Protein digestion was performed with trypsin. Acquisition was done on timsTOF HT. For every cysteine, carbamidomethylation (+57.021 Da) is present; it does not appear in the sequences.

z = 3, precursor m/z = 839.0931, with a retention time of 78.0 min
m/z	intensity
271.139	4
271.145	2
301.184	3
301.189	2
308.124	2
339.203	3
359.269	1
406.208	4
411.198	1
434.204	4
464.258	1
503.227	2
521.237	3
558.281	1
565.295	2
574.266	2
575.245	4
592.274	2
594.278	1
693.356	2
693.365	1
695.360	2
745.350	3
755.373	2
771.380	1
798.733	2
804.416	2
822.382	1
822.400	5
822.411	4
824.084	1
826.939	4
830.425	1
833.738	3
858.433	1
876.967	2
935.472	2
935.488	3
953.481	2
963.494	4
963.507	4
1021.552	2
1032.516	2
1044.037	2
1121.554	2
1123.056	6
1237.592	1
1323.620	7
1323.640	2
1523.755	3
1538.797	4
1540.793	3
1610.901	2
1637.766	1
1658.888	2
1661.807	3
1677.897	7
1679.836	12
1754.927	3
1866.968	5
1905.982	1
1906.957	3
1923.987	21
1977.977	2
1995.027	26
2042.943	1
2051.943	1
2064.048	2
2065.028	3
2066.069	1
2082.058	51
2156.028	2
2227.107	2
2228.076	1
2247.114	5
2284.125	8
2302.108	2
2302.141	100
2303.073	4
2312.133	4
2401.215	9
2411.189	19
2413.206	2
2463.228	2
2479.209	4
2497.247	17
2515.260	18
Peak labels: y3 +VLK (359.269) | y13 (1538.797) | y15++ +TL (876.967) | y16 +N (1866.968) | y17 +G (1923.987) | y18 +A (1995.027) | y19 +S (2082.058) | y20++ +Y (1123.056) | y21 +G (2302.141) | y22 +V (2401.215) | b3 +NVG (271.139) | b4 +Y (434.204) | b5 +S (521.237) | b6 +A (592.274) | y17-H2O (1905.982) | y17-NH3 (1906.957) | y19-H2O (2064.048) | y19-NH3 (2065.028) | y20-H2O (2227.107) | y20-NH3 (2228.076) | y21-H2O (2284.125) | b5-H2O (503.227) | b6-H2O (574.266) | b6-NH3 (575.245) | a4 (406.208) | prec (2515.260) | internal GYS (308.124)
Best hit: NVGYSAGNTLSDMAIYDRVEVLK
Posterior probability: 99%
Runners-up: none found
Cleavages seen: 10 of 22
Observed mass: 2514.257 Da
Residues the ladder does not order: T9-L10, S11-E20, V21-K23